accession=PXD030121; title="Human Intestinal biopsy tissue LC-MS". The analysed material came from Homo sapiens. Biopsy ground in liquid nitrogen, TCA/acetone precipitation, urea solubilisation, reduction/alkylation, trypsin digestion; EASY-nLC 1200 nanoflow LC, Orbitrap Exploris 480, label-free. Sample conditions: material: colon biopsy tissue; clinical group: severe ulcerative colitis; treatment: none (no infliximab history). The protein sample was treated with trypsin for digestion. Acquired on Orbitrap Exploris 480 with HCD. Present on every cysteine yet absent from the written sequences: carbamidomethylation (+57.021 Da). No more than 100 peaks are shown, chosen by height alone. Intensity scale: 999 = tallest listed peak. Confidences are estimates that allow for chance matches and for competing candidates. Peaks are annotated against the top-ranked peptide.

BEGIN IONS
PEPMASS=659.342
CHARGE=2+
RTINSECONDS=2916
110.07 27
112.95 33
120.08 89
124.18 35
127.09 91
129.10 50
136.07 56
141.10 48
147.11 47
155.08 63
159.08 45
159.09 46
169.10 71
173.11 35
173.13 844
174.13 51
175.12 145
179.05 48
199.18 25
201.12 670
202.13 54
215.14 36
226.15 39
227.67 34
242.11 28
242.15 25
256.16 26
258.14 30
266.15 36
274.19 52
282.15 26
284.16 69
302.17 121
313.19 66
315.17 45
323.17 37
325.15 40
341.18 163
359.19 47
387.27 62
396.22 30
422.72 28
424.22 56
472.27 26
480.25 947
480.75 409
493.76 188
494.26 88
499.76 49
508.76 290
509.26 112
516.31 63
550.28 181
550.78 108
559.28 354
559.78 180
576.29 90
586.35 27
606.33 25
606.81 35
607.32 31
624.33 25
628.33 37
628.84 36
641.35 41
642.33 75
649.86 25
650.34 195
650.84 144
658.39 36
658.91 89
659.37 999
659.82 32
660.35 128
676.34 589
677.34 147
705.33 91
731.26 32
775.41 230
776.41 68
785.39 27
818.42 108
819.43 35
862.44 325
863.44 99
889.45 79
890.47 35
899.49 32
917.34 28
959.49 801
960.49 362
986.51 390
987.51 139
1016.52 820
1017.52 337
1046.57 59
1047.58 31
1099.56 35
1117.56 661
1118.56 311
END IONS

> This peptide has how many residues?
Residues: 12.

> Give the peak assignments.
480.25 y8 2+, 173.13 a2, 1016.52 y9, 959.49 y8, 201.12 b2, 1117.56 y10, 676.34 y5, 480.75 y8 2+ 13C, 960.49 y8 13C, 559.28 y10 2+, 1017.52 y9 13C, 862.44 y7, 1118.56 y10 13C, 508.76 y9 2+, 775.41 y6, 650.34 precursor-H2O 2+, 550.28 y10-H2O 2+, 559.78 y10 2+ 13C, 341.18 b4-H2O, 677.34 y5 13C, 175.12 y1, 650.84 precursor-H2O 2+ 13C, 302.17 b3, 509.26 y9 2+ 13C, 550.78 y10-H2O 2+ 13C, 863.44 y7 13C, 127.09 int GP-CO, 642.33 b7, 284.16 b3-H2O, 776.41 y6 13C, 155.08 int GP, 516.31 y4, 387.27 y3, 202.13 b2 13C, 274.19 y2, 174.13 a2 13C, 499.76 y9-H2O 2+, 359.19 b4, 159.08 int TG, 215.14 int LT, 606.81 y11-H2O 2+, 1099.56 y10-H2O, 607.32 y11-H2O 2+ 13C, 422.72 y7-H2O 2+, 242.11 int GPS, 624.33 b7-H2O

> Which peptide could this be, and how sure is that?
1. SLTGPSVCELVR (99%)

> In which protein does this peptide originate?
Glutamine amidotransferase-like class 1 domain-containing protein 1 (GATD1, Q8NB37), residues 147 to 158.